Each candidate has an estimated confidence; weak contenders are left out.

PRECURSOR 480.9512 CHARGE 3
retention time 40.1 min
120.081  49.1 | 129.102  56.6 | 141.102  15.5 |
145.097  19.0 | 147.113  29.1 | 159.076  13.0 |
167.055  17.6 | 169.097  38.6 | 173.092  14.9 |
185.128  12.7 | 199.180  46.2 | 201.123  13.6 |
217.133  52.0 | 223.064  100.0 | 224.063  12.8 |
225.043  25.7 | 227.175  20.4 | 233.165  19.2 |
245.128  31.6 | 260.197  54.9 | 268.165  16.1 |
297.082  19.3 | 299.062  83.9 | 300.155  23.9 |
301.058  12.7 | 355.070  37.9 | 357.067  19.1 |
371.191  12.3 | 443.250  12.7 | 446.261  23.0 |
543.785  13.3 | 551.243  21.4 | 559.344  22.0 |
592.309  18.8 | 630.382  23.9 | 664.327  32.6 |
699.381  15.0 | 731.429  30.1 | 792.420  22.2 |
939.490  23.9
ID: ILSEPAVTAIADIK - secure
Modified residues: none; Molecular formula: C65H113N15O21; Calculated mass: 1439.8235 Da; Backbone bonds with an ion: 8 of 13; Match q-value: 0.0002; Protein: Arginine biosynthesis bifunctional protein ArgJ (argJ, C7GEI1); Organism: Roseburia intestinalis; Observed mass: 1439.832 Da; Order taken from the database: S3-E4, P5-V7, A11-D12
Marked peaks:
129.102 y1-H2O
147.113 y1
199.180 a2
227.175 b2
260.197 y2
268.165 internal PAV
300.155 internal IAD
371.191 internal AIAD
443.250 b4
446.261 y4
559.344 y5
630.382 y6
731.429 y7
Likely interfering peptide: ASVPFFKLMNMR/3 at m/z 480.92, with b2 159.076, y4 551.243, y5 664.327, y6 792.420, y7 939.490

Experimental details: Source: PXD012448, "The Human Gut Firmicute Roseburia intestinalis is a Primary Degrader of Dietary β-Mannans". Source organism: Roseburia intestinalis L1-82. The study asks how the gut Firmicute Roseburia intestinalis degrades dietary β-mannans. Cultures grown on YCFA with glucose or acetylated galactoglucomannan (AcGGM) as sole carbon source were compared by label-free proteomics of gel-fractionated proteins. Conditions of this sample: strain: L1-82; genome: PRJNA30005; medium: YCFA with 0.5% acetylated galactoglucomannan; time: mid-exponential phase. For digestion, trypsin was used. Measured on Q Exactive (HCD).